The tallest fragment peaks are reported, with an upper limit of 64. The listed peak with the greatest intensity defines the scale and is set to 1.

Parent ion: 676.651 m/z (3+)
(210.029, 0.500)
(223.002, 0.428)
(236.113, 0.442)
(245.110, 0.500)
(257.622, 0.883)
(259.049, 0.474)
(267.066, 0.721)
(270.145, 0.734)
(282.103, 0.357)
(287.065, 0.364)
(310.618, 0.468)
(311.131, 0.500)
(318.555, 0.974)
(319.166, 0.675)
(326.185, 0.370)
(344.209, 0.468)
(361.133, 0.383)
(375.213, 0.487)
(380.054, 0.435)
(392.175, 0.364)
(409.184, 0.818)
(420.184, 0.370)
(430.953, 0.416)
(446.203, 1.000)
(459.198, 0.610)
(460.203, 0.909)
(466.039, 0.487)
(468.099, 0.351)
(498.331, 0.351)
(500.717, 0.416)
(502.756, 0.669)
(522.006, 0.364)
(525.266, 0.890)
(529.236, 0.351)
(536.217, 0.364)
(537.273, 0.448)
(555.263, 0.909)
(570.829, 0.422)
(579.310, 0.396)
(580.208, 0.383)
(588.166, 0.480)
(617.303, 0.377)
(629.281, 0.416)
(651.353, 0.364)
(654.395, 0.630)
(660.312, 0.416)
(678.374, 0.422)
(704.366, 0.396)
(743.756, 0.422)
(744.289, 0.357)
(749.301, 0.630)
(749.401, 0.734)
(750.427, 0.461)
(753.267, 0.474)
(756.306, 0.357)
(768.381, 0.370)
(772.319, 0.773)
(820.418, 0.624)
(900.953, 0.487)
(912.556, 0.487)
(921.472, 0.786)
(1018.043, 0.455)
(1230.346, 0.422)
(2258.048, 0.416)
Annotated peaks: 319.166 y3; 375.213 y7^2; 502.756 y10-H2O^2; 529.236 b5; 579.310 y5; 772.319 b7; 921.472 y9
Sequence: AVDQDGWFSTGDVAFIDGK 90%
Molecular formula: C91H130N22O31 | Matched intensity: 12% | Backbone bonds with an ion: 6 of 18 | Protein's organism: Saccharomyces cerevisiae | Residues the ladder does not order: A1-D5, G6-W7, F8-T10, G11-D12, V13-A14, F15-I16, D17-K19

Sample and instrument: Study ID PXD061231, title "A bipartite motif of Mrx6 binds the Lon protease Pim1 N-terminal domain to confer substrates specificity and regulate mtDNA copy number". Sample: Saccharomyces cerevisiae. Experimental condition: material: mitochondria. Digestion enzyme: trypsin. The mass spectrometer was impact II. Fragment m/z values are singly charged equivalents where a charge could be assigned, and as recorded otherwise.